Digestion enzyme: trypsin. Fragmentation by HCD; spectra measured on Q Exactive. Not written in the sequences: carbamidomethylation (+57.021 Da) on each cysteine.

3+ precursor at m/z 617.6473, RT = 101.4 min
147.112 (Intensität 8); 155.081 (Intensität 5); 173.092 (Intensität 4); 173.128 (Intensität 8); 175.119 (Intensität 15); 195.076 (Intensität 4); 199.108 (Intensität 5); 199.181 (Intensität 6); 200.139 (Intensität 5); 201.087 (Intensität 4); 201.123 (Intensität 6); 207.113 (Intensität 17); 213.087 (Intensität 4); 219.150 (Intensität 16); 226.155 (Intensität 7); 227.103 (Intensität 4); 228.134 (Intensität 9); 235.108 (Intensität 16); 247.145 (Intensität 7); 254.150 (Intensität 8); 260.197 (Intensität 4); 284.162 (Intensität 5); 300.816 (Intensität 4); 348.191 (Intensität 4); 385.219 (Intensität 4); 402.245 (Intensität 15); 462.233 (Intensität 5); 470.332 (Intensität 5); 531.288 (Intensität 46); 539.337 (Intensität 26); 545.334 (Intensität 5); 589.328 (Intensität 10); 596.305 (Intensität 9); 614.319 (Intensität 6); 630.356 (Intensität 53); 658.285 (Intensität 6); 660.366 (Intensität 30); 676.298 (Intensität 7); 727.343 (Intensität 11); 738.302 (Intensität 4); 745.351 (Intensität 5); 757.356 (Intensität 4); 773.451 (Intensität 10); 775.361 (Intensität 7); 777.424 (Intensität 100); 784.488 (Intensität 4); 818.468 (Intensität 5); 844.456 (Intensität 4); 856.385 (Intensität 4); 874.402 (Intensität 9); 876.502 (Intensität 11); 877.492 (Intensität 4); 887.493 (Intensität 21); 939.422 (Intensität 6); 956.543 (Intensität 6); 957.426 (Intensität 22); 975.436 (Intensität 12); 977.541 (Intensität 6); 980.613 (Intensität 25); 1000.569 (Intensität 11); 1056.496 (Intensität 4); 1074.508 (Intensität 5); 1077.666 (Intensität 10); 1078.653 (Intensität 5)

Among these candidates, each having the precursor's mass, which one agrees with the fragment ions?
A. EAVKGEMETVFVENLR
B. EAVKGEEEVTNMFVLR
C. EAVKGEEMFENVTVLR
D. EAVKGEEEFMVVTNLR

Choice A (EAVKGEMETVFVENLR).

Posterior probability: 0.99
Fragment annotation: 175.12: y1 | 402.25: y3 | 531.29: y4 | 630.36: y5 | 777.42: y6 | 876.50: y7 | 977.54: y8 | 201.09: b2 | 614.32: b6 | 745.35: b7 | 874.40: b8 | 975.44: b9 | 1074.51: b10 | 385.22: y3-NH3 | 596.31: b6-H2O | 727.34: b7-H2O | 856.39: b8-H2O | 957.43: b9-H2O | 1056.50: b10-H2O | 173.09: a2 | 173.13: internal-TV-CO | 200.14: internal-NL-CO | 201.12: internal-TV | 219.15: internal-VF-CO | 228.13: internal-NL | 247.15: internal-VF | 348.19: internal-TVF